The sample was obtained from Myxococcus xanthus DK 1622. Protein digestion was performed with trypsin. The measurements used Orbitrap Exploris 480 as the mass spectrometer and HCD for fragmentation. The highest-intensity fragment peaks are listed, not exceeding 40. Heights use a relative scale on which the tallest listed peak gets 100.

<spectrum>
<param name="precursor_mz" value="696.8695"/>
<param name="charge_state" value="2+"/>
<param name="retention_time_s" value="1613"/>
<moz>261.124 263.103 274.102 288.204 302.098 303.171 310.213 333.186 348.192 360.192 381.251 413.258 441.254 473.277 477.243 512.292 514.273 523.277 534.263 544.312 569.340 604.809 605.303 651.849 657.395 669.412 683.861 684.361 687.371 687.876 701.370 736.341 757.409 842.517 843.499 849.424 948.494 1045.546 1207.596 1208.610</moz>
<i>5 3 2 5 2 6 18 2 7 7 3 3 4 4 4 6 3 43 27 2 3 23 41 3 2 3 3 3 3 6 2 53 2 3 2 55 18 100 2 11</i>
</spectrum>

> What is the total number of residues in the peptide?
14 residues in total.

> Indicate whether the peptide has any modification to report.
None to report.

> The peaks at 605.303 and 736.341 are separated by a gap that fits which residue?
For a gap of 131.038, the match is methionine (M), with residue mass 131.040.

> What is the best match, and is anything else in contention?
ALYPVIMAGGSGTR
Match confidence: confident

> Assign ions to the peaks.
261.12 int(YP); 310.21 int(PVI); 333.19 y3; 348.19 b3; 360.19 int(YPV); 441.25 int(PVIM); 473.28 int(LYPV); 477.24 y5; 512.29 int(PVIMA); 514.27 y11-H2O++; 523.28 y11++; 534.26 y6; 544.31 b5; 604.81 y12++; 605.30 y7; 657.40 b6; 736.34 y8; 849.42 y9; 948.49 y10; 1045.55 y11; 1208.61 y12

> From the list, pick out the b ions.
b3, b5 and b6.

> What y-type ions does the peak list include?
y3, y5, y6, y7, y8, y9, y10, y11 and y12.

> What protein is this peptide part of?
mannose-1-phosphate guanylyltransferase (MXAN_6501, Q1CY99), residues 2 to 15.

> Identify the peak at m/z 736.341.
The peak at m/z 736.341 is assigned to y8, which represents the last 8 residues (MAGGSGTR), charge 1+.